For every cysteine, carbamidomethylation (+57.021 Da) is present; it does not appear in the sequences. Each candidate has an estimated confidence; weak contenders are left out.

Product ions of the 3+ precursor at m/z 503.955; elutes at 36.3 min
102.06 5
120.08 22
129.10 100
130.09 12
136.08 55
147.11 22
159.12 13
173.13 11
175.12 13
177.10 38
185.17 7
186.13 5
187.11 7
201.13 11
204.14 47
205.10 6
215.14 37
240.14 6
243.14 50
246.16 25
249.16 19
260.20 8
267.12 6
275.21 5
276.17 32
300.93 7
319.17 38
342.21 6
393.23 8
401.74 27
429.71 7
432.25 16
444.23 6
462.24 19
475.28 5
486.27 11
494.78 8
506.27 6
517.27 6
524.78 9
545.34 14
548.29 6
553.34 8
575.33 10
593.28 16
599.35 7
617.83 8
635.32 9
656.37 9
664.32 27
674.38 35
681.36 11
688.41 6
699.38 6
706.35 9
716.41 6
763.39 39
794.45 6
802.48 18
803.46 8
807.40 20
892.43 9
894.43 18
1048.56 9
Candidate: KDIPVYLYDQKK
Probability: 0.90
Modifications: none
Calculated mass: 1508.8239 Da
Measured neutral mass: 1508.843 Da
Residues the ladder does not order: K1-V5, Y8-Q10
Peak assignments:
mz,ion
129.10,y1-H2O+
136.08,imm Y
147.11,y1+
130.09,y1-NH3+
681.36,y5+
553.34,b5+
794.45,y6+
688.41,a6+
699.38,b6-NH3+
716.41,b6+
275.21,y2+

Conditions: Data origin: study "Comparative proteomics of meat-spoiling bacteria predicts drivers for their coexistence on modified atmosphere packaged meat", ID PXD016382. Sample conditions: material: bacterial cells; medium: meat simulation medium; time: exponential growth phase. Cleavage enzyme: trypsin. The mass spectrometer used was Q Exactive HF-X, with HCD as the fragmentation method.